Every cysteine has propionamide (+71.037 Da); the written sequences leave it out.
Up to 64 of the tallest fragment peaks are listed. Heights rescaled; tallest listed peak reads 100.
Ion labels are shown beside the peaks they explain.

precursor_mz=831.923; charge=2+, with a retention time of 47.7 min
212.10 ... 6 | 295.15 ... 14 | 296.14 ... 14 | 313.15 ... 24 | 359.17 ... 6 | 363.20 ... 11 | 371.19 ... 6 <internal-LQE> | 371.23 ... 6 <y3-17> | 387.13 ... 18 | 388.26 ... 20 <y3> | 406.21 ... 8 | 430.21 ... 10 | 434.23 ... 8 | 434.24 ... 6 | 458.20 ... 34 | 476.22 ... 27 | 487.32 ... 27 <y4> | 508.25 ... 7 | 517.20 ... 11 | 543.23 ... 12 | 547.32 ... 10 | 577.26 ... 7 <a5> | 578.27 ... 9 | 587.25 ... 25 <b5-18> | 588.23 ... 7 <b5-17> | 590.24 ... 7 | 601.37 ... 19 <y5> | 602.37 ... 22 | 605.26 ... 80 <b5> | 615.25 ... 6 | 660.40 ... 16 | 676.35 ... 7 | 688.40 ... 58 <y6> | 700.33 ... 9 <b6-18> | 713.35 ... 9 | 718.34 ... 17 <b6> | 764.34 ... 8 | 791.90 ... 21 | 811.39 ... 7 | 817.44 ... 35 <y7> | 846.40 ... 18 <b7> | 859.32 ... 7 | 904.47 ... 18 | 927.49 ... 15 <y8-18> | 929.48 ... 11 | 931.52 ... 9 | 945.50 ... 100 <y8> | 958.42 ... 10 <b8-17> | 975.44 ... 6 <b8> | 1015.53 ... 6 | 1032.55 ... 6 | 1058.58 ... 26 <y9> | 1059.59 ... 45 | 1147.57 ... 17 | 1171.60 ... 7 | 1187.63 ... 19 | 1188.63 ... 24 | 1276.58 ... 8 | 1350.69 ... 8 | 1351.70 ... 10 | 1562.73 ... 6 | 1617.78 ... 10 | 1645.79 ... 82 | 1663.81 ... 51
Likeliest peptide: PQTYDLQESNVQLK
Confidence: 90%
Chemical formula: C72H115N19O26; Theoretical neutral mass: 1661.8261 Da; Matched intensity: 42%; Bond coverage: 7 of 13

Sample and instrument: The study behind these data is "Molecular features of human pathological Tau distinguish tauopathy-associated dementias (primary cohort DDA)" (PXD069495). Origin (species): Homo sapiens. The sample: material: cerebral cortex; clinical group: Alzheimer disease; extract: sarkosyl-insoluble fraction. The peptides result from digestion with trypsin. Which instrument? timsTOF Pro.